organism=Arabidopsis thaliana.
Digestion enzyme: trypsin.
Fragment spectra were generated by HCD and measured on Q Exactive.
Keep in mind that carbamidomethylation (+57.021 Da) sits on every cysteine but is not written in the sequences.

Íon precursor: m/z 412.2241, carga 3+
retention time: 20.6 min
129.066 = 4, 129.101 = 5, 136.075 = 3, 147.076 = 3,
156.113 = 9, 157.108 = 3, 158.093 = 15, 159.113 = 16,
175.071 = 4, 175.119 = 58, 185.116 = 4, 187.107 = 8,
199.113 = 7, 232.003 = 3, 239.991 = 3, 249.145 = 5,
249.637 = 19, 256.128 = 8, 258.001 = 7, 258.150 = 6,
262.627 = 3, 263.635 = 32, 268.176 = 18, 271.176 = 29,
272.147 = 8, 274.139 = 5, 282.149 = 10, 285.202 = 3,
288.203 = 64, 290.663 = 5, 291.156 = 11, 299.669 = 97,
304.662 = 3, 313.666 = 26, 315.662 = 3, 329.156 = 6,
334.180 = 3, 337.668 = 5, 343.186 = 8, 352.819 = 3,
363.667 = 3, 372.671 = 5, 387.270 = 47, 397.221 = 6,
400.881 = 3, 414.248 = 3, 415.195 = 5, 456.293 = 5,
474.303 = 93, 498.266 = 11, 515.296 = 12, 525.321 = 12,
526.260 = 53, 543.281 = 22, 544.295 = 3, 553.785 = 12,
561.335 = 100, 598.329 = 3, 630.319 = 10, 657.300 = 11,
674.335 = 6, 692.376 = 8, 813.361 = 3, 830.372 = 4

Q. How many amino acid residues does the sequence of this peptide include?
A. It has 10 residues.

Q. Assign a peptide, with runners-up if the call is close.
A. KREEMSSVLR [99%]

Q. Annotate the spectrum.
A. 147.08 -> internal SS-28; 157.11 -> y1-18; 158.09 -> y1-17; 159.11 -> internal SV-28; 175.07 -> internal SS; 175.12 -> y1; 187.11 -> internal SV; 199.11 -> b3-17^2; 256.13 -> internal SSV-18; 263.64 -> b4-17^2; 268.18 -> b2-17; 271.18 -> y2-17; 272.15 -> b4^2; 274.14 -> internal SSV; 285.20 -> b2; 288.20 -> y2; 329.16 -> b5-17^2; 337.67 -> b5^2; 372.67 -> b6-17^2; 387.27 -> y3; 397.22 -> b3-17; 414.25 -> b3; 415.20 -> internal REE; 456.29 -> y4-18; 474.30 -> y4; 526.26 -> b4-17; 553.79 -> y9^2; 561.34 -> y5; 657.30 -> b5-17; 674.34 -> b5; 692.38 -> y6

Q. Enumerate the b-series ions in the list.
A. b2, b3, b4 and b5.